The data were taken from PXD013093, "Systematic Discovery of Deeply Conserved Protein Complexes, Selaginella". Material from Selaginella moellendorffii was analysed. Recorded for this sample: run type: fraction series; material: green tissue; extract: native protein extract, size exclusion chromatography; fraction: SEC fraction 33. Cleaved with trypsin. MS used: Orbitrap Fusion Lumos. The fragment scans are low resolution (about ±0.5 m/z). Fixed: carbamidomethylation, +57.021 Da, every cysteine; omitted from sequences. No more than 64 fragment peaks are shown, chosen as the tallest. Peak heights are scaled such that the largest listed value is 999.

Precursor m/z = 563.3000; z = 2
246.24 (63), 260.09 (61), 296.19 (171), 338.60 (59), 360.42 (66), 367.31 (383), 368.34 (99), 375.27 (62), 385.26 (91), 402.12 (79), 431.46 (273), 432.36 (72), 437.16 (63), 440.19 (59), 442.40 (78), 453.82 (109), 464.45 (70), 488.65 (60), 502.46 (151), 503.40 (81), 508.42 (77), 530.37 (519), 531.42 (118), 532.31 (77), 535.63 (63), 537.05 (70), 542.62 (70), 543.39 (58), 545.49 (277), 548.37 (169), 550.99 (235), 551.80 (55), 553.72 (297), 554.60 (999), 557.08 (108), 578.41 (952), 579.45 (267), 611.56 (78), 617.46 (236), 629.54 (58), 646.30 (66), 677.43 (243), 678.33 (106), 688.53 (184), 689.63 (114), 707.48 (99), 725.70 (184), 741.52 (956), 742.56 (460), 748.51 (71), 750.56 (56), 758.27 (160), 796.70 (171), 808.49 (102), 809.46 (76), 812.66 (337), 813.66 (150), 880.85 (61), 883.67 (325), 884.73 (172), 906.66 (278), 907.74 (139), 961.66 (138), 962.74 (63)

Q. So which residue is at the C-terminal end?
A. K, that is, lysine.

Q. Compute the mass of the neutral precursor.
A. Evaluating 2 × (m/z − 1.00728) gives 1124.585 Da.

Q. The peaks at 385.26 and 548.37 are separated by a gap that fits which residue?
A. The interval measures 163.11 and matches tyrosine (Y), residue mass 163.06.

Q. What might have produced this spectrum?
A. ELAAYFANVK (99%)

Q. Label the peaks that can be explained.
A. y2 246.24, y3 360.42, y4 431.46, y5 578.41, y6 741.52, y7 812.66, y8 883.67, y8^2 442.40, b4 385.26, b5 548.37, b3-18 296.19, b4-18 367.31, b5-18 530.37, b6-18 677.43, b7-18 748.51, b9-18 961.66, parent-18^2 554.60, b4-18 isotope 368.34, y4 isotope 432.36, b5-18 isotope 531.42, y5 isotope 579.45, b6-18 isotope 678.33, y6 isotope 742.56, y7 isotope 813.66, y8 isotope 884.73

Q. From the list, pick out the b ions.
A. b4 and b5.

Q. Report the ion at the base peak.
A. m/z 554.60 represents parent-18^2, namely the whole peptide after loss of water.